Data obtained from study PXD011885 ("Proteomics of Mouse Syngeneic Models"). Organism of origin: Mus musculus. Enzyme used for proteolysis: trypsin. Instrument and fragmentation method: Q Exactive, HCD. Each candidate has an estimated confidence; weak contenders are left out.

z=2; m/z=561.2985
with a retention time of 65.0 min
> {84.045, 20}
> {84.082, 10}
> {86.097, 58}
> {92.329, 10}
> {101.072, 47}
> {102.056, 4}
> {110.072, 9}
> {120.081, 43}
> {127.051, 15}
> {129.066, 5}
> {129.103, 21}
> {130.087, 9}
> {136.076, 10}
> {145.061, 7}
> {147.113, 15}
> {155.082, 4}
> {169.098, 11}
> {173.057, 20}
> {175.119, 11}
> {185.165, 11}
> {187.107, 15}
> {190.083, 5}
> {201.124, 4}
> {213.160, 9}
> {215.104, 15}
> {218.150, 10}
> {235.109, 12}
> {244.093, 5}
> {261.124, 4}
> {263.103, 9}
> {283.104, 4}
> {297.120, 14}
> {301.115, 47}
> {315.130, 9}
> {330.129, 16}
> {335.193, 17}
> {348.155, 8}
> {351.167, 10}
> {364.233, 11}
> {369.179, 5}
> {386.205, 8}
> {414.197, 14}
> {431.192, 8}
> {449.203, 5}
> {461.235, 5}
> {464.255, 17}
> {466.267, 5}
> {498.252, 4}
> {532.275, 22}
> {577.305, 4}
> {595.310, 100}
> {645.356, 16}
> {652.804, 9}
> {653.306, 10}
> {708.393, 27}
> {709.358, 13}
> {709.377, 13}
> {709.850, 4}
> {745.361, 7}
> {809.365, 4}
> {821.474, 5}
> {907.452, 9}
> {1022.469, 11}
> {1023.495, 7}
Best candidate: GDQLIPYSTK (99%)
Elemental formula: C50H80N12O17; Calculated mass: 1120.5764 Da; Precursor error: +5.4 ppm; Intensity explained: 52%; Cleavages seen: 7 of 9; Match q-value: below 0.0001; From protein: Transmembrane protein 43 (Tmem43, Q9DBS1); Residues: 269-278; Residues the ladder does not order: G1-D2, S8-T9
Peak labels: 595.310 (y5), 86.097 (imm(L/I)), 301.115 (b3), 101.072 (imm(Q)), 708.393 (y6), 129.103 (y1-H2O), 173.057 (b2), 84.045 (imm(Q-NH3)), 335.193 (y3), 147.113 (y1), 414.197 (b4), 84.082 (imm(K-NH3)), 136.076 (imm(Y)), 130.087 (y1-NH3), 386.205 (a4), 348.155 (int. PYS), 145.061 (a2), 466.267 (y8-H2O^2+), 449.203 (int. PYST), 821.474 (y7), 498.252 (y4), 283.104 (b3-H2O)